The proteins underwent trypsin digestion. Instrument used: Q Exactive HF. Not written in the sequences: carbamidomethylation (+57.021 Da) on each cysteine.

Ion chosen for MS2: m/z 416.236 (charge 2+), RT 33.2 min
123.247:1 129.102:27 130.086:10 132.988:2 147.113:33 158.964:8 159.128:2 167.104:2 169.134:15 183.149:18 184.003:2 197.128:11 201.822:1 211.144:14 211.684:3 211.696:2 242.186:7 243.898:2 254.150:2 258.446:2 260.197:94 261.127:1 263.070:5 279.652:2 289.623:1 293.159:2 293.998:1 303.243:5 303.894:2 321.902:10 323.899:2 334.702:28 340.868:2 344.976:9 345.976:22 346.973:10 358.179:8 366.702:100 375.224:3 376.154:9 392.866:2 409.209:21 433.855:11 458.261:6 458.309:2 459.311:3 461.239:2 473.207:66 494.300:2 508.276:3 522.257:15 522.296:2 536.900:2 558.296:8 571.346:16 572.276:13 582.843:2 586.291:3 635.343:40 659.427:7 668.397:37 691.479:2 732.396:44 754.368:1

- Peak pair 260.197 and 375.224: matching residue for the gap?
  Gap of 115.027 observed, consistent with residue mass 115.027 for aspartate (D).

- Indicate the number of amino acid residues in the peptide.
  The peptide has 7 residues.

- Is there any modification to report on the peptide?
  Yes, the peptide bears oxidation on M4.

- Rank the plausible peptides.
  1. VPLM(+15.99)DIK, near certain

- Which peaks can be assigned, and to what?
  [(366.702, "y6 2+"), (260.197, "y2"), (473.207, "int PLM(+15.99)D"), (732.396, "y6"), (635.343, "y5"), (668.397, "y6-CH4SO"), (147.113, "y1"), (334.702, "y6-CH4SO 2+"), (129.102, "y1-H2O"), (183.149, "int PL-CO"), (571.346, "y5-CH4SO"), (522.257, "y4"), (169.134, "a2"), (211.144, "int PL"), (572.276, "b5"), (197.128, "b2"), (130.086, "y1-NH3"), (376.154, "int LM(+15.99)D"), (358.179, "int PLM(+15.99)"), (242.186, "y2-H2O"), (458.261, "y4-CH4SO"), (263.070, "int M(+15.99)D"), (375.224, "y3"), (508.276, "b5-CH4SO"), (586.291, "int PLM(+15.99)DI"), (261.127, "int LM(+15.99)")]

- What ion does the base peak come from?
  m/z 366.702 corresponds to y6 2+, i.e. the last 6 residues (PLMDIK), charge 2+.